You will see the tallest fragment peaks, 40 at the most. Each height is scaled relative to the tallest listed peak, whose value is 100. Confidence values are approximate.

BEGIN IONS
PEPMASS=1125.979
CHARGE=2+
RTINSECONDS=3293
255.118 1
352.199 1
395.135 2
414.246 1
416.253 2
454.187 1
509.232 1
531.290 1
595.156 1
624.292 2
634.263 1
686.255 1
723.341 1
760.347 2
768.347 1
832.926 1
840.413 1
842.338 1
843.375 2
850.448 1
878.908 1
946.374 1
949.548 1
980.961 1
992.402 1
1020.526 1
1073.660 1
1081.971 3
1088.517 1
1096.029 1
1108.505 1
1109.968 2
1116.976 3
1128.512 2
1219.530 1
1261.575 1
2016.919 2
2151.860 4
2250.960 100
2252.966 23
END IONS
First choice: VLEANDGSGM[Oxidation]LDEDEEDLQR
Reliability: toss-up
Assigned peaks: 531.290 -> y4, 624.292 -> b6-H2O, 768.347 -> b8-H2O, 843.375 -> b9, 946.374 -> y17-H2O²⁺, 1116.976 -> p-H2O²⁺, 1261.575 -> y10, 2151.860 -> y19, 2250.960 -> p

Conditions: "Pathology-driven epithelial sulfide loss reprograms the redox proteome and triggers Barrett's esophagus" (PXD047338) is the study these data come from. Source species: Homo sapiens. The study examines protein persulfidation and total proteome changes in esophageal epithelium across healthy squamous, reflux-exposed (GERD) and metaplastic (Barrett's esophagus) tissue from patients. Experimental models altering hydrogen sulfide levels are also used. Experimental condition: material: esophageal biopsy. Digested with trypsin. The mass spectrometer was timsTOF Pro 2.